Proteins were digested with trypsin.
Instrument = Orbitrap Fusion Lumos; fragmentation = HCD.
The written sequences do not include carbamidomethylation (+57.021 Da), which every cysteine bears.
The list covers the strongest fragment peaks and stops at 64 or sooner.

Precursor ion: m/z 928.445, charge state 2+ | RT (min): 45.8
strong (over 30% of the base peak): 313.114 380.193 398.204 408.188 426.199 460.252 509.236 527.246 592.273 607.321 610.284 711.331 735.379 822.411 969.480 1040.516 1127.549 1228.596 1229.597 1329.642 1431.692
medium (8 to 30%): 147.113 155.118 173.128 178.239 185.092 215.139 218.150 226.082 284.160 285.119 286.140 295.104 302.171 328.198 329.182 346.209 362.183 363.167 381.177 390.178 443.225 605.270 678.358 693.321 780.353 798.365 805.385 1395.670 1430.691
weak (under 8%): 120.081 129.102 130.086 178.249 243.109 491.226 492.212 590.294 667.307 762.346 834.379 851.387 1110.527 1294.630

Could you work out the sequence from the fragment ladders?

The 2+ precursor ion, m/z 928.445, has neutral mass 1854.875 Da.

From the C-terminus, the y series, with water plus one proton (19.018) as its origin:
y1 147.113: +128.095 = K
y2 218.150: +71.037 = A
y3 346.209: +128.059 = Q
y4 460.252: +114.043 = N
y5 607.321: +147.069 = F
y6 678.358: +71.037 = A
y7 735.379: +57.021 = G
y8 822.411: +87.032 = S
y9 969.480: +147.069 = F
y10 1040.516: +71.036 = A
y11 1127.549: +87.033 = S
y12 1228.596: +101.047 = T
y13 1329.642: +101.046 = T
y14 1430.691: +101.049 = T
From the last y ion up to MH+: 425.19 = unidentified residues

Reading from the N-terminal end, the b series starts at a proton (1.007):
b 226.082: +225.075 = unidentified residues
b 313.114: +87.032 = S
b 426.199: +113.085 = L/I
b 527.246: +101.047 = T

What the steps support is (225.075 Da)SLTTTSAFSGAFNQAK; they leave the rest open. L stands for leucine or isoleucine, which have the same mass.

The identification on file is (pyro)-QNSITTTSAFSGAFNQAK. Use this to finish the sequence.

(pyro)-QN weighs 225.075, for the gap of 225.075.
The peptide's calculated mass is 1854.875 Da.

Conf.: firm
Interpreted peaks: 147.11 = y1; 218.15 = y2; 346.21 = y3; 460.25 = y4; 607.32 = y5; 678.36 = y6; 735.38 = y7; 822.41 = y8; 969.48 = y9; 1040.52 = y10; 1127.55 = y11; 1228.60 = y12; 1329.64 = y13; 1430.69 = y14; 226.08 = b2; 313.11 = b3; 426.20 = b4; 527.25 = b5; 129.10 = y1-18; 130.09 = y1-17; 328.20 = y3-18; 329.18 = y3-17; 443.23 = y4-17; 590.29 = y5-17; 805.39 = y8-17; 1110.53 = y11-17; 295.10 = b3-18; 408.19 = b4-18; 509.24 = b5-18; 610.28 = b6-18; 711.33 = b7-18; 798.37 = b8-18; 285.12 = a3; 398.20 = a4; 215.14 = internal-IT; 243.11 = internal-NQ; 284.16 = internal-SIT-18; 302.17 = internal-SIT; 363.17 = internal-AFSG; 390.18 = internal-FNQ; 120.08 = imm F; 1229.60 = y12 13C; 1431.69 = y14 13C